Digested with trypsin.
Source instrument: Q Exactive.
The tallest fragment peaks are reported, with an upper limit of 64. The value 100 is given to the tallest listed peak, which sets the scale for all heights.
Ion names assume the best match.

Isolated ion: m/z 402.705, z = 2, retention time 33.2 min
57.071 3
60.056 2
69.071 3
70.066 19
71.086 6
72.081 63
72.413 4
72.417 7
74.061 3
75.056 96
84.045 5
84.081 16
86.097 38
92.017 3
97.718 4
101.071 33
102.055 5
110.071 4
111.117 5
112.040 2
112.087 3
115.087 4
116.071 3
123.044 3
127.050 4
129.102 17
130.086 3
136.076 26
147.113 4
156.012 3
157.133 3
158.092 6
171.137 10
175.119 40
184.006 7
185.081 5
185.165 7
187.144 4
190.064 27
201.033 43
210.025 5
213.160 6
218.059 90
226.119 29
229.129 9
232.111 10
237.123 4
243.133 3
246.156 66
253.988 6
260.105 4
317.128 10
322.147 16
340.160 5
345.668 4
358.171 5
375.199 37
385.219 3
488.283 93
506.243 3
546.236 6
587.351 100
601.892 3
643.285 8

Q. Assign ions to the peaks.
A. 175.12 y1, 246.16 y2, 375.20 y3, 488.28 y4, 587.35 y5, 218.06 b2, 317.13 b3, 158.09 y1-NH3, 229.13 y2-NH3, 358.17 y3-NH3, 190.06 a2, 185.17 internal VI-CO, 213.16 internal VI, 232.11 internal C[Carbamidomethyl]V-CO, 243.13 internal IE, 260.11 internal C[Carbamidomethyl]V, 72.08 V immonium, 84.05 E-H2O immonium, 86.10 L/I immonium, 102.06 E immonium, 112.09 R-NH3 immonium

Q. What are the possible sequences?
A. GC[Carbamidomethyl]VIEAR, secure, 99%

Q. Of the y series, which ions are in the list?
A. y1, y2, y3, y4 and y5.

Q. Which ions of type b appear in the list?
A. b2 and b3.

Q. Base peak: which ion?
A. m/z 587.351: y5, the last 5 residues (VIEAR), charge 1+.